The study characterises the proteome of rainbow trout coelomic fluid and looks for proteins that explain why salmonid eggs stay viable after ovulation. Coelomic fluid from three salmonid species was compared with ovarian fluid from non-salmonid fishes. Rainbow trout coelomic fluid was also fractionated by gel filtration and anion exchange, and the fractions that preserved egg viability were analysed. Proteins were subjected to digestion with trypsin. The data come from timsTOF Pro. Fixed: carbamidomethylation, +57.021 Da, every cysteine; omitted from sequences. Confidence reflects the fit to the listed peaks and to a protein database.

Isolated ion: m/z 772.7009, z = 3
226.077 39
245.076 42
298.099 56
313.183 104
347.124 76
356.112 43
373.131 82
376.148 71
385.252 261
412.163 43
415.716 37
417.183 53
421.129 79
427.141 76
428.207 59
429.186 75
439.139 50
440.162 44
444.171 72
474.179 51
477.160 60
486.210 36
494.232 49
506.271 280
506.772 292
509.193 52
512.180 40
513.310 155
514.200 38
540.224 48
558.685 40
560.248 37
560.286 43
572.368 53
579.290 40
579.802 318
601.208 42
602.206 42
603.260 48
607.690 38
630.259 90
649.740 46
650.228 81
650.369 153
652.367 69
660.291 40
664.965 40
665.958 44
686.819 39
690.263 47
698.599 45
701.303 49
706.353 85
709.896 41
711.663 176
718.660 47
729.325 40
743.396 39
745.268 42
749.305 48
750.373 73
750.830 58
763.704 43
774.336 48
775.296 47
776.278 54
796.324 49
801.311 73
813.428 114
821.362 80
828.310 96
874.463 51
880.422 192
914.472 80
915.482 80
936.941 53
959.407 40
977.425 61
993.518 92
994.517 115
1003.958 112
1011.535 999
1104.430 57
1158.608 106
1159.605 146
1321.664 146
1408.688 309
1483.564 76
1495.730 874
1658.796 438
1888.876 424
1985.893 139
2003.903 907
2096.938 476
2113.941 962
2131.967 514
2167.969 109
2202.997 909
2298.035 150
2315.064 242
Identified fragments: 245.076 (int(DE)), 313.183 (b3), 373.131 (int(QDE)), 385.252 (y3), 428.207 (b4), 429.186 (int(YHQ)), 444.171 (int(AQDE)), 474.179 (int(QDET)), 506.271 (y8++), 506.772 (y8++ M+1), 513.310 (y4), 540.224 (b5-NH3), 579.802 (y9++), 650.369 (y5), 813.428 (y6), 821.362 (b7), 880.422 (y14++), 914.472 (y7), 915.482 (y7 M+1), 977.425 (b9-H2O), 993.518 (y8-H2O), 994.517 (y8-NH3), 1011.535 (y8), 1158.608 (y9), 1159.605 (y9 M+1), 1321.664 (y10), 1408.688 (y11), 1495.730 (y12), 1658.796 (y13), 1888.876 (y15), 1985.893 (y16-H2O), 2003.903 (y16), 2113.941 (y17-H2O), 2131.967 (y17), 2202.997 (y18)
Suggested sequence: IAQDETYSSYFPTYHQPLR
Assignment confidence: secure, 99%
Competing matches: none
Chemical formula: C106H150N26O33
Error: -2.2 ppm
Share of listed intensity explained: 69%
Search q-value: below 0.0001
Source protein: Zona pellucida sperm-binding protein 4-like (LOC118492916, A0A8D0CNQ3)
Residues: 386-404
Neutral mass: 2315.081 Da
Residues whose order the peaks leave open: P17-R19